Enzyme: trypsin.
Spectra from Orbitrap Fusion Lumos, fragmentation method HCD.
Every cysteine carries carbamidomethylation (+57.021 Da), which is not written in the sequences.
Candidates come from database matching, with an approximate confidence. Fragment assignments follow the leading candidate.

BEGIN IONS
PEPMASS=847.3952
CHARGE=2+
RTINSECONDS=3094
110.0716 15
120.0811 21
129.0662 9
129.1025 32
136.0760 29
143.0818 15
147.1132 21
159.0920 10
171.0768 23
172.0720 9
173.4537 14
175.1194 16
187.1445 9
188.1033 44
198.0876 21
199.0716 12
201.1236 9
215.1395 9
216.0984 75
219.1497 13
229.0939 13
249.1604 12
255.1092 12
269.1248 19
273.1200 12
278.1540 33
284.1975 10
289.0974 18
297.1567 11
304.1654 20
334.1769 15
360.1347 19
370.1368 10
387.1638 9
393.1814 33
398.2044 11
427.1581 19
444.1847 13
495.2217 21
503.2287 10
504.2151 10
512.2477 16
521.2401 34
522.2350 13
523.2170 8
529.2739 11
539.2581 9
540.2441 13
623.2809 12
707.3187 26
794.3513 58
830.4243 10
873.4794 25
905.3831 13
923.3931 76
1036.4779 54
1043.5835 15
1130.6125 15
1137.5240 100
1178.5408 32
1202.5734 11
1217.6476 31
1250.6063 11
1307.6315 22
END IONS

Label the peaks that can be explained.
147.1132 = y1; 278.1540 = y2; 393.1814 = y3; 521.2401 = y4; 707.3187 = y5; 794.3513 = y6; 923.3931 = y7; 1036.4779 = y8; 1137.5240 = y9; 1250.6063 = y10; 1307.6315 = y11; 216.0984 = b2; 273.1200 = b3; 387.1638 = b4; 444.1847 = b5; 129.1025 = y1-H2O; 503.2287 = y4-H2O; 504.2151 = y4-NH3; 905.3831 = y7-H2O; 198.0876 = b2-H2O; 199.0716 = b2-NH3; 255.1092 = b3-H2O; 370.1368 = b4-NH3; 427.1581 = b5-NH3; 539.2581 = b6-H2O; 540.2441 = b6-NH3; 188.1033 = a2; 172.0720 = internal GN; 187.1445 = internal LT-CO; 215.1395 = internal LT; 229.0939 = internal GNG; 159.0920 = immonium W

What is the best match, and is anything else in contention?
NTGNGLTIESWQDMK
Confidence in the match: 0.99

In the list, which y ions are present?
y1, y2, y3, y4, y5, y6, y7, y8, y9, y10 and y11.

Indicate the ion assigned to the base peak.
Ion: y9. m/z: 1137.5240. Corresponds to the last 9 residues (TIESWQDMK), charge 1+.